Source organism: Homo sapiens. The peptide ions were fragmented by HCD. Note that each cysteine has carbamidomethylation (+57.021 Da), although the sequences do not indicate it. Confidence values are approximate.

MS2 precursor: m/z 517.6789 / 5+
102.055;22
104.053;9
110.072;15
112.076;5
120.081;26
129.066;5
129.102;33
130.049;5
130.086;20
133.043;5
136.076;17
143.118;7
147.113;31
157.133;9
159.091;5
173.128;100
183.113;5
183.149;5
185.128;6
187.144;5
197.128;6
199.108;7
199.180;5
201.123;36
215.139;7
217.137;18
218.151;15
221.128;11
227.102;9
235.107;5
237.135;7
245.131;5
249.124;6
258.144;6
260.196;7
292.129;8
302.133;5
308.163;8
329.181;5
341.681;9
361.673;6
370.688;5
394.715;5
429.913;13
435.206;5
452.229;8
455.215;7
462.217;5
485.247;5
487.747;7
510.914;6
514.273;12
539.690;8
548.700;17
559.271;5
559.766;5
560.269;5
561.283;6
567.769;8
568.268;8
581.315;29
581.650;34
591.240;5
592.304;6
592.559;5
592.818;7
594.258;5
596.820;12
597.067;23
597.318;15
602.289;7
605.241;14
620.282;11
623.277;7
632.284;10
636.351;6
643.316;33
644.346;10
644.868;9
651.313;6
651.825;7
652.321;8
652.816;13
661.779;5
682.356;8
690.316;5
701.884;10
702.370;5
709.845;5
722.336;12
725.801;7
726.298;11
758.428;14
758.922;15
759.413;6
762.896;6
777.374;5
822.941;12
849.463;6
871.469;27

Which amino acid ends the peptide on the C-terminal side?
That is lysine (K).

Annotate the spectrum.
y1 at 147.113, y2 at 218.151, y4 at 462.217, y5 at 561.283, y11^3+ at 429.913, y12^2+ at 701.884, y13^2+ at 758.428, y14^2+ at 822.941, y15^2+ at 871.469, y15^3+ at 581.315, b2 at 201.123, b3 at 258.144, y1-H2O at 129.102, y1-NH3 at 130.086, y3-H2O at 329.181, b2-H2O at 183.113, a2 at 173.128, p-NH3^5+ at 514.273, internal PELD at 455.215, internal RQAE at 485.247, imm. E at 102.055, y15^3+ 13C at 581.650

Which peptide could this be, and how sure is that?
SLGTRQAEPELDLRSIKEVDEAK, 99%

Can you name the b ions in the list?
b2 and b3.